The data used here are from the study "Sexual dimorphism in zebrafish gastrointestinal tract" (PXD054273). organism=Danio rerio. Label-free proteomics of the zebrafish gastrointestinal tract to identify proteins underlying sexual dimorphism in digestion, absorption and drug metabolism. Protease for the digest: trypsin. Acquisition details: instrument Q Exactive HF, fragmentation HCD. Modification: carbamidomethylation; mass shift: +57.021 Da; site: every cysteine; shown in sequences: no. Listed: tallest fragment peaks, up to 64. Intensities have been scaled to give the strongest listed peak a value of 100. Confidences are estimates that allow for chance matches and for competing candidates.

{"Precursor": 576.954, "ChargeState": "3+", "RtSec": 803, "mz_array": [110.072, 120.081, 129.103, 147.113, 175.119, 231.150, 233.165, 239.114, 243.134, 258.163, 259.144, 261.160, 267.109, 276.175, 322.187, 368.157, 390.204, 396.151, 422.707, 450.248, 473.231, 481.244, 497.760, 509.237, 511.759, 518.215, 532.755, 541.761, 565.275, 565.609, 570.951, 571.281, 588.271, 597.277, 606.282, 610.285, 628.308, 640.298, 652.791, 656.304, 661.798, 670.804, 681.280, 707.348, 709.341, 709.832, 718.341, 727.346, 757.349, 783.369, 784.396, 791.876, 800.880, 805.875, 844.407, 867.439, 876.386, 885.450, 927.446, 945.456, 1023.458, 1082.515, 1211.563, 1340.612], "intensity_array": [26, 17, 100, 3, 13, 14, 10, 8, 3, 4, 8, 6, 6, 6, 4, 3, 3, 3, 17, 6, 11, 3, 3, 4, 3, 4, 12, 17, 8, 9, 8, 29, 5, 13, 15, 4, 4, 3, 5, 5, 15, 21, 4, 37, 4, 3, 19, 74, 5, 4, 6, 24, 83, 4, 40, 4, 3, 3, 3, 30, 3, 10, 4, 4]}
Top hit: KFLEEHTHEQQFR
Probability correct: 99%
Lower-ranked matches: n/a
Calculated mass: 1727.8380 Da
Intensity explained: 76%
Protein's organism: Danio rerio
Precursor neutral mass: 1727.840 Da
Residues the ladder does not order: E9-Q10
Matched peaks: y12²⁺ 800.880 | y11²⁺ 727.346 | y6 844.407 | y5 707.348 | y7 945.456 | parent-NH3³⁺ 571.281 | Imm-H 110.072 | y12-H2O²⁺ 791.876 | y10²⁺ 670.804 | y11-H2O²⁺ 718.341 | y6²⁺ 422.707 | Imm-F 120.081 | y8²⁺ 541.761 | y10-H2O²⁺ 661.798 | y9²⁺ 606.282 | y1 175.119 | y9-H2O²⁺ 597.277 | y8-H2O²⁺ 532.755 | y7²⁺ 473.231 | internal FL-CO 233.165 | y8 1082.515 | parent-H2O³⁺ 570.951 | internal HT 239.114 | b2-NH3 259.144 | internal FL 261.160 | b6 784.396 | y3 450.248 | internal EH 267.109 | b2 276.175 | y2 322.187 | y9 1211.563 | b2-H2O 258.163 | b7-H2O 867.439 | internal LEEH 509.237 | y10 1340.612 | y7-H2O 927.446 | internal FLE 390.204 | internal EEH 396.151 | internal LE 243.134 | b7 885.450 | b8²⁺ 511.759 | internal EHT 368.157